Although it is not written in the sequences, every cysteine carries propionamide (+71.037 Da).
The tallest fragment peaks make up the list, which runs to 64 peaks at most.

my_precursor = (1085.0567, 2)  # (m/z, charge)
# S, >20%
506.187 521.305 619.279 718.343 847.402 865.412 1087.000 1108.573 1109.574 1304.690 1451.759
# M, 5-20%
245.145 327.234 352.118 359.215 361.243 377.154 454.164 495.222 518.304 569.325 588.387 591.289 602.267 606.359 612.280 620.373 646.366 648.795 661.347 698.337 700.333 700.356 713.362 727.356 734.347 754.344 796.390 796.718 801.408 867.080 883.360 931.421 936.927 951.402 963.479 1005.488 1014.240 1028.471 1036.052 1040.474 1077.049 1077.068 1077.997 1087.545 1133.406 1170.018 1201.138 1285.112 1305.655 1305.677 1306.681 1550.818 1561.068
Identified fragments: 361.243 (y3 +LTK) | 1108.573 (y9) | 1304.690 (y11 +PV) | 1451.759 (y12 +F) | 1550.818 (y13 +V) | 506.187 (b4) | 619.279 (b5 +I) | 718.343 (b6 +V) | 865.412 (b7 +F) | 700.333 (b6-H2O) | 801.408 (b7-CH4SO) | 847.402 (b7-H2O) | 1109.574 (y9 13C)
Putative IDs:
1) TM[+15.9949]EQIVFPVPSICEFLTK, fairly high, 90%
Modified residues: oxidation on M2; Chemical formula: C99H157N21O29S2; Calculated mass: 2168.0898 Da; Intensity explained: 40%; Bonds covered: 6 of 17

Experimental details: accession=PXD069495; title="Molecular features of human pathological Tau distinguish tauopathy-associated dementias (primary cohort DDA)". The sample under study is from Homo sapiens. Conditions of this sample: material: cerebral cortex; clinical group: chronic traumatic encephalopathy; extract: sarkosyl-insoluble fraction. The peptides result from digestion with trypsin. Instrument: timsTOF Pro.